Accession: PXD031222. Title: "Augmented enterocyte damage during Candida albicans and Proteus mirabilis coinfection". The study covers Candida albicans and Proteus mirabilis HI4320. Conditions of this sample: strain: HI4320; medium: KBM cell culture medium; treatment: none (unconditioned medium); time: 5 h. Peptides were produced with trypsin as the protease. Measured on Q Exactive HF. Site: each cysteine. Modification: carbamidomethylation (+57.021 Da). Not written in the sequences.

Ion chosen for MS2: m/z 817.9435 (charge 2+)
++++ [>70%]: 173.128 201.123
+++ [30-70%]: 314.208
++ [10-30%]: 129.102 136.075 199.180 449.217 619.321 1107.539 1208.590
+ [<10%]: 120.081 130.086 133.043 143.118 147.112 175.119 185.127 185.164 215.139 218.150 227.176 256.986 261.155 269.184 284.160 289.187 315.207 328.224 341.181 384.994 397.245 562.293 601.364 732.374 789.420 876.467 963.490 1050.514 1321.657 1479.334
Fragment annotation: {"y1-H2O": 129.102, "y1-NH3": 130.086, "immonium C(cam)": 133.043, "y1": 147.112, "a2": 173.128, "internal LI-CO": 199.180, "b2": 201.123, "internal IT": 215.139, "y2": 218.150, "internal LI": 227.176, "y3": 289.187, "b3": 314.208, "internal LIT": 328.224, "y4": 449.217, "y5": 562.293, "y6": 619.321, "y8": 789.420, "y9": 876.467, "y10": 963.490, "y11": 1050.514, "y12": 1107.539, "y13": 1208.590, "y14": 1321.657}
Interpretation: TVLITGSSSGIGLCAAK
Assignment confidence: near certain
Chemical formula: C69H123N19O24S; Calculated monoisotopic mass: 1633.8709 Da; Intensity explained: 82%; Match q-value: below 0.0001; Protein: Probable short-chain dehydrogenase (PMI2168, B4F1N6); Protein positions: 4-20; Taxon: Proteus mirabilis; Precursor neutral mass: 1633.872 Da